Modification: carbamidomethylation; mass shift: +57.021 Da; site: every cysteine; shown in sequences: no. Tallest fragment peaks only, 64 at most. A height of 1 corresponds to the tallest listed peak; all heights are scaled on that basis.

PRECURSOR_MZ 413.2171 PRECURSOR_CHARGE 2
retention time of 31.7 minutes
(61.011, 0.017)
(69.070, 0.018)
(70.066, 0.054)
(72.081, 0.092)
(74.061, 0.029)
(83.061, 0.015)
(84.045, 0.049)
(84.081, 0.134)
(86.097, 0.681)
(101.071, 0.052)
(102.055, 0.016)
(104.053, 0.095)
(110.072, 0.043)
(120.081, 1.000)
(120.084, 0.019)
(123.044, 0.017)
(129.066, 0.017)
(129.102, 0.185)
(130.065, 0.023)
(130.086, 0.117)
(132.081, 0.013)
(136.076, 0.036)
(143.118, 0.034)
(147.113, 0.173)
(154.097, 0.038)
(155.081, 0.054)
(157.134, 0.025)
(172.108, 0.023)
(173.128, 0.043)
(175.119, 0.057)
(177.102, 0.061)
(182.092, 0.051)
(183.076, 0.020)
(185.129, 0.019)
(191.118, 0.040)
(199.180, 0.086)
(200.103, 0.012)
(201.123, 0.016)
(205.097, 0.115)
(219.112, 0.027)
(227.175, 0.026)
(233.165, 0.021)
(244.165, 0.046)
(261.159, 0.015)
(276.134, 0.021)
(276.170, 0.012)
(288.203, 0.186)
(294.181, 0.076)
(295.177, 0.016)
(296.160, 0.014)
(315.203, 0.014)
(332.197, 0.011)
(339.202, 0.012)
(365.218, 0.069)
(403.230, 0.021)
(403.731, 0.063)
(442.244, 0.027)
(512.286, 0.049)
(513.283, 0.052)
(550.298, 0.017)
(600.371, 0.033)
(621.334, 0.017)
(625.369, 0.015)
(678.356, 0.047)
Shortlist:
#1 FGAFDIR	0.99
Modifications: none
Molecular formula: C39H56N10O10
Share of listed intensity explained: 52%
Backbone bonds with an ion: 6 of 6
Source protein: Signal transduction protein, histidine kinase (VSAL_II0504, B6ERC5)
Location: 382-388
Organism: Aliivibrio salmonicida
Measured neutral mass: 824.420 Da
Fragment matches: 86.097 Imm-L/I | 101.071 internal GA-CO | 120.081 Imm-F | 129.066 internal GA | 175.119 y1 | 177.102 a2 | 191.118 internal AF-CO | 205.097 b2 | 219.112 internal AF | 276.134 b3 | 288.203 y2 | 403.230 y3 | 550.298 y4 | 621.334 y5 | 678.356 y6

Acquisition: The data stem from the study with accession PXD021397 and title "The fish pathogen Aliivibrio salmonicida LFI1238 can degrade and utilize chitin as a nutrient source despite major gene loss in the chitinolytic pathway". This sample is of Aliivibrio salmonicida LFI1238 origin. Sample details: strain: LFI1238; medium: minimal medium with 1% beta-chitin as sole carbon source; time: mid-exponential phase. The peptides result from digestion with trypsin. How were the spectra acquired? On Q Exactive, using HCD.